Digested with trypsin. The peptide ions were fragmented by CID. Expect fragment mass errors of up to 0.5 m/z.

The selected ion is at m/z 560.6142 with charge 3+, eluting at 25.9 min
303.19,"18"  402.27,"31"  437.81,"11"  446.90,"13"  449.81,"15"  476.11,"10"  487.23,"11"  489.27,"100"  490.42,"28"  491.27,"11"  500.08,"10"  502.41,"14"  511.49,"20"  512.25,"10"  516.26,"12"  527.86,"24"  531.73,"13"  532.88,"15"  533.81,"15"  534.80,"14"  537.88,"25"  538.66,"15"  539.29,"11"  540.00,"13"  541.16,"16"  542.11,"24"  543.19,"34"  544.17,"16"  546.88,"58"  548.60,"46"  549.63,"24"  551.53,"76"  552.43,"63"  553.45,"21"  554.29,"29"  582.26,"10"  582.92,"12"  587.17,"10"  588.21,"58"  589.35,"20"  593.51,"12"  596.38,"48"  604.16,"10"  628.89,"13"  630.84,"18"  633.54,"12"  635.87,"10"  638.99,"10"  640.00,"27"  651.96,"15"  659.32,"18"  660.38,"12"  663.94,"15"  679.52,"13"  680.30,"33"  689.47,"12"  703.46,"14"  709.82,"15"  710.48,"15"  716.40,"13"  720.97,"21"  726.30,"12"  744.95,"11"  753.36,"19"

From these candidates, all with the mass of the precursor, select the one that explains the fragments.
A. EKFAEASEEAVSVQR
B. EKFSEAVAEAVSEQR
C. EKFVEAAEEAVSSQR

EKFAEASEEAVSVQR, candidate A. Matched b and y ions per candidate: 15 for A, 4 for B and 5 for C.

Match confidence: very high, 99%
Labelled peaks:
- y2, 303.19
- y3, 402.27
- b8++, 446.90
- y4, 489.27
- y4 isotope, 490.42
- b10++, 546.88
- y5 or b5-NH3, 588.21
- b11++, 596.38
- b12++, 640.00
- y6 or b6-NH3, 659.32
- b13-H2O++, 680.30
- b13++, 689.47
- b14++, 753.36